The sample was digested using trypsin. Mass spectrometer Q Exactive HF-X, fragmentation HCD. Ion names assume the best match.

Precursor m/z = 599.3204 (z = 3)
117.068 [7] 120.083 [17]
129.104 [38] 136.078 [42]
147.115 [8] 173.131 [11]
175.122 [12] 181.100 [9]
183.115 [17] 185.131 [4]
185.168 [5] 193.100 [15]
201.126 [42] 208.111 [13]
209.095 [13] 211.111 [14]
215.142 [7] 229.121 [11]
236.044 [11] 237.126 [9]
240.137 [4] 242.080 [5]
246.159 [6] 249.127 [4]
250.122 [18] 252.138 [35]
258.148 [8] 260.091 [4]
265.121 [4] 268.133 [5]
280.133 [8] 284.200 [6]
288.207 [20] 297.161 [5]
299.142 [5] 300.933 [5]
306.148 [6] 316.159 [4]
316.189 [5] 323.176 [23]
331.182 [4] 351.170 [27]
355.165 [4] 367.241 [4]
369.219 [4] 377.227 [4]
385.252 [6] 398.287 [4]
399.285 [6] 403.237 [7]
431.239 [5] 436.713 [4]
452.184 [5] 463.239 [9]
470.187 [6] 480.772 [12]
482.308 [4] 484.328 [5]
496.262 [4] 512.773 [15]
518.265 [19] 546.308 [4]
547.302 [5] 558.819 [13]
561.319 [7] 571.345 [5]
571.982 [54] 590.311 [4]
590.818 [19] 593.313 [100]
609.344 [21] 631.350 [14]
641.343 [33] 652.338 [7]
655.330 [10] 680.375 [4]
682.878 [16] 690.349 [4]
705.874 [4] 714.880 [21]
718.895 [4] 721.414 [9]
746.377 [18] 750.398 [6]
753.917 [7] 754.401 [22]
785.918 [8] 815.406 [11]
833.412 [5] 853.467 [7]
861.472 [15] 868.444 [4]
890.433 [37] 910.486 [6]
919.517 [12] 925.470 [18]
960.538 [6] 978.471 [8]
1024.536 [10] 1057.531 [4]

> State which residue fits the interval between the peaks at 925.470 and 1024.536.
The distance between the peaks is 99.066, which fits the residue mass of valine (V), 99.068.

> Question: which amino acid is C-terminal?
That is arginine (R).

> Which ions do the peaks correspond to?
m/z 175.12: y1 +R
m/z 496.26: y4 +TYG
m/z 593.31: y5 +P
m/z 721.41: y6 +K
m/z 868.44: y7 +M[Oxidation]
m/z 925.47: y8 +G
m/z 463.24: y8++
m/z 1024.54: y9 +V
m/z 512.77: y9++
m/z 590.82: y11++ +GV
m/z 641.34: y12++ +T
m/z 714.88: y13++ +F
m/z 750.40: y14++ +A
m/z 785.92: y15++ +A
m/z 297.16: b3 +QPA
m/z 861.47: y8-CH4SO
m/z 431.24: y8-CH4SO++
m/z 960.54: y9-CH4SO
m/z 480.77: y9-CH4SO++
m/z 558.82: y11-CH4SO++
m/z 609.34: y12-CH4SO++
m/z 682.88: y13-CH4SO++
m/z 705.87: y13-H2O++
m/z 753.92: y15-CH4SO++
m/z 208.11: b2-H2O
m/z 209.10: b2-NH3
m/z 280.13: b3-NH3
m/z 351.17: b4-NH3
m/z 655.33: b7-H2O
m/z 754.40: b8-H2O
m/z 853.47: b9-H2O
m/z 910.49: b10-H2O
m/z 1057.53: b11-H2O
m/z 240.14: int. PAA
m/z 258.15: int. TGV
m/z 306.15: int. FTG
m/z 120.08: immonium F
m/z 136.08: immonium Y

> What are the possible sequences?
QPAAFTGVVGM[Oxidation]KPTYGR
Conf.: 0.99
Other contenders: n/a

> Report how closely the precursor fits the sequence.
The calculated m/z comes out at 599.3102, for an error of +17.1 ppm.

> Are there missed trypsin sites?
It has none.

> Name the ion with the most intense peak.
The m/z 593.313 peak is y5, meaning the last 5 residues (PTYGR), charge 1+.

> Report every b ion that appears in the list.
b3.